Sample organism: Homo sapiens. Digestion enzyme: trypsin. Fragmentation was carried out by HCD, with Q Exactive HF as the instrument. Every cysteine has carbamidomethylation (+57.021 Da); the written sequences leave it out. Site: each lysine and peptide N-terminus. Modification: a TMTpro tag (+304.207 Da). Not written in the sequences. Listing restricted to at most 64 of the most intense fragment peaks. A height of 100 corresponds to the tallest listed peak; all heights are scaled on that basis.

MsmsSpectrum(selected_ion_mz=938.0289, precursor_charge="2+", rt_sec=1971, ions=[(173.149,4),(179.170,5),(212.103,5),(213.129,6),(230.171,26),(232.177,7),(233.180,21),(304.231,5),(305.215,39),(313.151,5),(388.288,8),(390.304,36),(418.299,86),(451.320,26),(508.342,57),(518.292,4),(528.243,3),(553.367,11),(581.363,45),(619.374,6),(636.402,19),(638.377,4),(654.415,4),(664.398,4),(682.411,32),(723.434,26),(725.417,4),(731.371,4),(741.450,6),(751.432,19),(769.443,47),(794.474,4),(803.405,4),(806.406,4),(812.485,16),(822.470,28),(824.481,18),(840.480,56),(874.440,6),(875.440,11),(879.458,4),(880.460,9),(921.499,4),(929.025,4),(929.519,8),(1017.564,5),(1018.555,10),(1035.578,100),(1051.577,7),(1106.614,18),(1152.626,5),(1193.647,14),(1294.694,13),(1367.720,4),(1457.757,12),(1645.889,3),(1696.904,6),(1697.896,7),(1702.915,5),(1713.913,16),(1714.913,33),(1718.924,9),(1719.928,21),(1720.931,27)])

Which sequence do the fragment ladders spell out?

Neutral mass 1874.043 Da (precursor m/z 938.0289, 2+).

Beginning at water plus a proton (19.018), read the y ions from the C-terminus:
y1 451.320: +432.302 = K(+304.21)
y2 508.342: +57.022 = G
y3 636.402: +128.060 = Q
y4 723.434: +87.032 = S
y5 824.481: +101.047 = T
y7 1035.578: +211.097 = a gap (could be N + P, in either order)
y8 1106.614: +71.036 = A
y9 1193.647: +87.033 = S
y10 1294.694: +101.047 = T
y11 1457.757: +163.063 = Y
The whole peptide (MH+) lies 417.29 above the last y ion, matching L/I with the terminal +304.21

b series, N-terminal end first, starting from the mass of a proton (1.007):
b1 418.299: +417.292 = L/I with the terminal +304.21
b2 581.363: +163.064 = Y
b3 682.411: +101.048 = T
b4 769.443: +87.032 = S
b5 840.480: +71.037 = A
b7 1051.577: +211.097 = a gap (could be N + P, in either order)
b8 1152.626: +101.049 = T
b10 1367.720: +215.094 = a gap (could be N + T, or Q + S, in either order)
From: last b ion; to: whole peptide (MH+ - H2O); difference: 489.32 = a gap (could be G + K(+304.21), in either order)

The steps fix LYTSA<211.097>TSQGK, where a mass stands for residues that they leave open. Read L as L or I.

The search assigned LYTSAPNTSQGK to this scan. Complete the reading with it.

PN accounts for the 211.097 gap (calc. 211.096).
The whole peptide comes to 1874.039 Da, against 1874.043 measured.

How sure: 99%
Peak identities: 451.320 y1, 508.342 y2, 636.402 y3, 723.434 y4, 824.481 y5, 1035.578 y7, 518.292 y7^2+, 1106.614 y8, 1193.647 y9, 1294.694 y10, 1457.757 y11, 418.299 b1, 581.363 b2, 682.411 b3, 769.443 b4, 840.480 b5, 1051.577 b7, 1152.626 b8, 1367.720 b10, 619.374 y3-17, 921.499 y6-17, 1017.564 y7-18, 1018.555 y7-17, 664.398 b3-18, 751.432 b4-18, 822.470 b5-18, 390.304 a1, 553.367 a2, 654.415 a3, 741.450 a4, 812.485 a5, 929.025 prec-18^2+, 929.519 prec-17^2+, 212.103 internal PN, 313.151 internal PNT, 528.243 internal PNTSQ, 305.215 tag ion